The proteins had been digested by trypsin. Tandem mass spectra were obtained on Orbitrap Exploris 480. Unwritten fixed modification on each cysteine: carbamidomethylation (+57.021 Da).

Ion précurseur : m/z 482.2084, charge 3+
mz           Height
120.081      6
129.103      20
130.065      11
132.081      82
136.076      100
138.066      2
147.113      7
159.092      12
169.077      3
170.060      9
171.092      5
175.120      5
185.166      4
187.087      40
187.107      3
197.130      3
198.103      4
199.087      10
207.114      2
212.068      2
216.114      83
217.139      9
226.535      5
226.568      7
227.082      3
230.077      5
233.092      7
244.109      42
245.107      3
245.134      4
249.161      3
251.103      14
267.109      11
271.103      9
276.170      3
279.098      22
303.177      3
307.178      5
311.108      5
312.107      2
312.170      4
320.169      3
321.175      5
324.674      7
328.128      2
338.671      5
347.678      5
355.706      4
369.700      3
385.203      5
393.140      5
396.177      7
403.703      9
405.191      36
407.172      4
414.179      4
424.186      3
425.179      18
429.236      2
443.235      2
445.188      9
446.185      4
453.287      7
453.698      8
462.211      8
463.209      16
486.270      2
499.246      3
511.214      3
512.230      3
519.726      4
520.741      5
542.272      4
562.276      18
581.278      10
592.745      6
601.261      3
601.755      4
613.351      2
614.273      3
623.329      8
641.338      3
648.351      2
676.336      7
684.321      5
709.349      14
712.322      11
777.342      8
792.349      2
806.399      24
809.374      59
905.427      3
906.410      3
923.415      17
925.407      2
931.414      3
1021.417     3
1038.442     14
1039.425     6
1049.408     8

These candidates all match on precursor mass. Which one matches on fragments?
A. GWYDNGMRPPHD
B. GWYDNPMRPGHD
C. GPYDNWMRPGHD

It's B: GWYDNPMRPGHD. Count of matched b and y ions: 10 for A, 14 for B and 5 for C.

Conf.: very strong, 99%
Identified fragments: imm Y at 136.076, imm W at 159.092, a2 at 216.114, internal-DN at 230.077, b2 at 244.109, internal-YD-CO at 251.103, y2 at 271.103, internal-YD at 279.098, y3 at 328.128, internal-PMR at 385.203, internal-YDN at 393.140, y7(2+) at 405.191, b3 at 407.172, y4 at 425.179, y8-NH3(2+) at 453.698, y8(2+) at 462.211, internal-NPMR at 499.246, y9-NH3(2+) at 511.214, y9(2+) at 519.726, y5 at 581.278, y10-NH3(2+) at 592.745, y10(2+) at 601.261, internal-PMRPGH at 676.336, y6 at 712.322, y7-NH3 at 792.349, y7 at 809.374, y8 at 923.415, y9-NH3 at 1021.417, y9 at 1038.442